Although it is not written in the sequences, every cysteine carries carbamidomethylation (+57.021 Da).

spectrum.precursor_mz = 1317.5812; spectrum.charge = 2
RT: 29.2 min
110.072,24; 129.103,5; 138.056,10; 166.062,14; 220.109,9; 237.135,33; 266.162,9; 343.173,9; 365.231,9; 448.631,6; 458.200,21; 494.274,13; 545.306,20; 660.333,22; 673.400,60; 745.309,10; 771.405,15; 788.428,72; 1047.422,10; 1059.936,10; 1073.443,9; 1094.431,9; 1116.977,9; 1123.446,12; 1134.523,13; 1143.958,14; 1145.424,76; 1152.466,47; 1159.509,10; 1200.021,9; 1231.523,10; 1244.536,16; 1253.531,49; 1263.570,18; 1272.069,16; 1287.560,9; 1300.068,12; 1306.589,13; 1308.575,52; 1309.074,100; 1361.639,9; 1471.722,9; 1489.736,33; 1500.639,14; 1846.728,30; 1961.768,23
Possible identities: {"VHKECCHGDLLECADDRADLAK, carrying a sodium ion in place of a proton (+21.982 Da) at an undetermined site": "low"}
Precursor neutral mass: 2633.148 Da
Identified fragments: 673.400 (y6), 788.428 (y7), 1134.523 (y10), 1263.570 (y11), 1489.736 (y13), 237.135 (b2), 365.231 (b3), 494.274 (b4), 1145.424 (b9), 1500.639 (b12), 1846.728 (b15), 1961.768 (b16), 1152.466 (b19^2), 1244.536 (b21^2), 129.103 (y1-H2O), 771.405 (y7-NH3), 1471.722 (y13-H2O), 1143.958 (b19-NH3^2), 1308.575 (precursor-H2O^2), 1309.074 (precursor-NH3^2), 266.162 (internal HK), 343.173 (internal DRA), 458.200 (internal ADDR), 110.072 (Imm-H)

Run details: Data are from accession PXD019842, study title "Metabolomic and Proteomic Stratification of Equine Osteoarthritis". Sampled organism(s): Equus caballus. Conditions of this sample: material: synovial fluid; extract: native (no depletion). The digestion used trypsin. Note that the instrument was Q Exactive.